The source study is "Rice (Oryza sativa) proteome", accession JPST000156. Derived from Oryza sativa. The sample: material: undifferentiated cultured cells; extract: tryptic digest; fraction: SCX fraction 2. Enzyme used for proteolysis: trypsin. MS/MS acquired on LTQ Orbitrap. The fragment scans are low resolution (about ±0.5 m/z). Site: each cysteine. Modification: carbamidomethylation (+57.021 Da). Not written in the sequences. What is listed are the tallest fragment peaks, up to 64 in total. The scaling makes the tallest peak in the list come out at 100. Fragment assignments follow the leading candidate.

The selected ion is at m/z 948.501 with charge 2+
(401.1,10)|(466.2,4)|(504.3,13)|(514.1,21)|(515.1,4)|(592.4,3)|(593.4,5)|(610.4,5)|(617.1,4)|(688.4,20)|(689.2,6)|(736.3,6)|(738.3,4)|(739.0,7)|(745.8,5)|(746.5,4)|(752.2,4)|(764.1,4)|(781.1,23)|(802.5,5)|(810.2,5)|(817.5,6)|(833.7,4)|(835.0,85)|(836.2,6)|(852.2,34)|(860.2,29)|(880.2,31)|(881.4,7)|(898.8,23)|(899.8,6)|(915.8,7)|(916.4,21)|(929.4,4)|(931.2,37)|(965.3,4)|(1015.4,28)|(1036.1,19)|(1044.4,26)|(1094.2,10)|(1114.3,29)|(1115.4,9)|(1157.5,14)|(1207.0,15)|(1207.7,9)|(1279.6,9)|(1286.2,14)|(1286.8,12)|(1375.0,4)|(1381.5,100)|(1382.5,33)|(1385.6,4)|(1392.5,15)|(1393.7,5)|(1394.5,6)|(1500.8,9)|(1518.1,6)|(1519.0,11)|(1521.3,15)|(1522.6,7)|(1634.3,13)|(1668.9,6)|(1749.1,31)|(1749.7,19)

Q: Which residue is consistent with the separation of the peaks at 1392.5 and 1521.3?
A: Delta = 128.8; match: glutamate (E) (residue mass 129.0).

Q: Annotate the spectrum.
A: 835.0: y15^2, 931.2: y8, 852.2: b8, 860.2: y7, 1044.4: y9, 1749.7: b16, 1521.3: b14, 1392.5: b13, 1157.5: y10, 504.3: y4, 1279.6: b12, 1500.8: y13, 739.0: b7, 466.2: y8^2, 965.3: b9, 617.1: y5, 1385.6: y12

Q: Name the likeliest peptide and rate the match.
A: INPADVEIIANELELDK - very strong

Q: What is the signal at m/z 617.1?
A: Ion y5 is the peak at m/z 617.1: the last 5 residues (LELDK), charge 1+.

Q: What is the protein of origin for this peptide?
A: Huntingtin interacting protein K, putative, expressed (LOC_Os03g61680, Q7Y139), residues 88 to 104.

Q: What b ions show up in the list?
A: b7, b8, b9, b12, b13, b14 and b16.